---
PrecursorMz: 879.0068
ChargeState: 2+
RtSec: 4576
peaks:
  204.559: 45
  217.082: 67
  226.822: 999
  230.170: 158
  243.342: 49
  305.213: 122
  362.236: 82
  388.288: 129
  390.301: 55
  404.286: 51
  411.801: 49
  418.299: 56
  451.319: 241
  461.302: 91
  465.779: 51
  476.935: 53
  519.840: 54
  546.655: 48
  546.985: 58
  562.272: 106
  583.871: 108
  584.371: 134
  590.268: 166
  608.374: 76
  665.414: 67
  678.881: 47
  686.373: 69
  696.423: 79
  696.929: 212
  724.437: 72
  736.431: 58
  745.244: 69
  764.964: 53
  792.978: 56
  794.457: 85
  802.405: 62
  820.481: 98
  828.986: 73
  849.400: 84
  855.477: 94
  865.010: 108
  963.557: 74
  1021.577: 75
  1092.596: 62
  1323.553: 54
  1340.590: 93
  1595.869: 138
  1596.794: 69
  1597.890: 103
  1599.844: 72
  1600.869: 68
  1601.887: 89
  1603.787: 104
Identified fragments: {"cleaved tag": 305.21, "b1": 362.24, "y1": 451.32, "b2": 461.30, "b3": 608.37, "y3": 665.41, "b4": 736.43, "y4": 794.46, "b6": 963.56, "y6": 1021.58, "b7": 1092.60}
Possible peptides:
1. [+304.2071]-GVFQNLES[+27.9949]VK[+304.2071] 0.90
Modified residues: a TMTpro tag on the N-terminus, formylation on S8 and a TMTpro tag on K10
Calculated monoisotopic mass: 1756.0016 Da
Matched intensity: 19%
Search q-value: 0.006
From protein: TolQ protein (tolQ, Q6MQI9)
Species: Bdellovibrio bacteriovorus
Observed mass: 1755.999 Da
Stretches of unproven order: N5-L6, S8-V9

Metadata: Proteins were digested with trypsin. The experiment used Orbitrap Fusion Lumos as its mass spectrometer.